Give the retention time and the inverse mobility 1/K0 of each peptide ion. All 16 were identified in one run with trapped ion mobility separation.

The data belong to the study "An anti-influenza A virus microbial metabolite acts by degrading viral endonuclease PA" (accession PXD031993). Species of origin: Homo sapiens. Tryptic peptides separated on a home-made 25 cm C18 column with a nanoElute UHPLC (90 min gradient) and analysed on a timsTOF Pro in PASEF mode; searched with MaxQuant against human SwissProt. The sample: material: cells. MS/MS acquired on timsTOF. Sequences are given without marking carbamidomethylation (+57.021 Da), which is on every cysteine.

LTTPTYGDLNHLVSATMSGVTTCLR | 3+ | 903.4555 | 80.7 min | 1.058
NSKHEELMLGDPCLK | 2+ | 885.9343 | 29.6 min | 1.107
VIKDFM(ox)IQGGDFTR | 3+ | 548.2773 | 40.6 min | 0.810
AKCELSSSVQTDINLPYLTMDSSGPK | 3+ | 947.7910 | 64.1 min | 1.029
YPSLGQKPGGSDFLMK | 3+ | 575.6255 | 43.1 min | 0.844
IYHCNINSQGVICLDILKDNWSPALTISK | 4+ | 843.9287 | 76.4 min | 0.914
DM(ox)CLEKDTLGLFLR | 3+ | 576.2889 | 69.6 min | 0.854
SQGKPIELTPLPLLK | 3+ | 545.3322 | 62.2 min | 0.905
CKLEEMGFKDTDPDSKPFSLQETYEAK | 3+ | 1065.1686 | 45.2 min | 1.097
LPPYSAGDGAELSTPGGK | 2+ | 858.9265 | 35.2 min | 1.069
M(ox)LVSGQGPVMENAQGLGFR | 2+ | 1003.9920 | 53.3 min | 1.194
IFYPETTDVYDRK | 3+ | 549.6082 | 36.0 min | 0.847
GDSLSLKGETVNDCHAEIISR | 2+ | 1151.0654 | 31.8 min | 1.235
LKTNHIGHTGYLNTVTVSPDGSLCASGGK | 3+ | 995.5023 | 32.5 min | 1.091
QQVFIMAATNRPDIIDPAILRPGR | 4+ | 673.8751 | 67.3 min | 0.973
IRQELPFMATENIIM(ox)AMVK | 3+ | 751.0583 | 83.7 min | 0.934